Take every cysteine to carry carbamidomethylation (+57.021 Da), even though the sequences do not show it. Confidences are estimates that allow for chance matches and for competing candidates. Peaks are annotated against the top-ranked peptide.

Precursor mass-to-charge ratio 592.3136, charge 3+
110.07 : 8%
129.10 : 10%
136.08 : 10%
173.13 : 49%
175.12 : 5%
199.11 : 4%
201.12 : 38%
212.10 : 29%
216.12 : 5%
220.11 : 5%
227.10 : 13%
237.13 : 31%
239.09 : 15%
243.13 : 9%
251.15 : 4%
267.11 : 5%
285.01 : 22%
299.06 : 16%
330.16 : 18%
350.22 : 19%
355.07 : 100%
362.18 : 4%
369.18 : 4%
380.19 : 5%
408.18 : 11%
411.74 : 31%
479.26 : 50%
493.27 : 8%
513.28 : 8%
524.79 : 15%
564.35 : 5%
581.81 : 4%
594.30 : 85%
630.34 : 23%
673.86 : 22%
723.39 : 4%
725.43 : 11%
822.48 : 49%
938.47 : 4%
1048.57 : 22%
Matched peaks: 173.13 (a2); 175.12 (y1); 201.12 (b2); 330.16 (b3); 411.74 (y7++); 524.79 (y9++); 581.81 (y10++); 630.34 (y11++); 673.86 (y12++); 723.39 (y13++); 725.43 (y6); 822.48 (y7); 1048.57 (y9)
Interpretation: SLEVSPNPEPPEKPVR [99%]
Modifications: none | Molecular formula: C78H127N21O26 | Bonds covered: 9 of 15 | Source protein: Bridging integrator 2 (BIN2, Q9UBW5) | Location: 462-477 | Protein's organism: Homo sapiens | Observed mass: 1773.919 Da | Residues whose order the peaks leave open: S1-L2, P8-E9, P11-V15

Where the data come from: Sample: Homo sapiens. Dissociation method: HCD.